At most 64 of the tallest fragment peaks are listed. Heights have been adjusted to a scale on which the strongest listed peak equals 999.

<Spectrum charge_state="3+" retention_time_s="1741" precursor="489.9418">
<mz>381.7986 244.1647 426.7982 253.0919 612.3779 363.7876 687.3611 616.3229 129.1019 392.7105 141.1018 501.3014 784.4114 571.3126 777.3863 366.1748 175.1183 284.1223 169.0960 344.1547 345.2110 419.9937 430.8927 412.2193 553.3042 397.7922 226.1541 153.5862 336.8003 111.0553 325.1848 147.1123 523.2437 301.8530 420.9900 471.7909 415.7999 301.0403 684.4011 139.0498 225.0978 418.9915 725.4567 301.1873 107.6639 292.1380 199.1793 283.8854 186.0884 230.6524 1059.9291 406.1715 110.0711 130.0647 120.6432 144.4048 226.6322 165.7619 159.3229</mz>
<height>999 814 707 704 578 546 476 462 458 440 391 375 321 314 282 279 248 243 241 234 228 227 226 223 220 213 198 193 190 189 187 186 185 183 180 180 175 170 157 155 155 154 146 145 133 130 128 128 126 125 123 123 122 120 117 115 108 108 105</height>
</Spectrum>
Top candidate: KVNAASLPADGVTPK (firm, 99%)
Mods: none
Elemental formula: C64H110N18O21
Calculated monoisotopic mass: 1466.8093 Da
Error: -3.9 ppm
Explained intensity: 35%
Bond coverage: 8 of 14
From protein: Uncharacterized protein (NITMOv2_1741, A0A0K2GB14)
Residues: 150-164
Organism: Nitrospira moscoviensis
Observed mass: 1466.804 Da
Order not fixed by the main ion series: K1-S6, G11-V12
Interpreted peaks:
147.1123 y1
244.1647 y2
345.2110 y3
501.3014 y5
616.3229 y6
687.3611 y7
784.4114 y8
392.7105 y8^2
571.3126 b6
684.4011 b7
129.1019 y1-18
226.1541 y2-18
325.1848 b3-17
553.3042 b6-18
284.1223 int PAD
344.1547 int NAAS

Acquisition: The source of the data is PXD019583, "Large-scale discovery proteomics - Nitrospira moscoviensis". This sample is of Nitrospira moscoviensis origin. Sample conditions: run type: fraction series; strain: M-1; genome: NZ_CP011801.1; material: cells; medium: NOB mineral salts medium with nitrite; setting: membrane bioreactor, steady state; extract: soluble protein fraction, high pH reversed-phase fractionated; fraction: high pH fraction 8. Proteins were cut into peptides with trypsin. What were the spectra measured on? Q Exactive.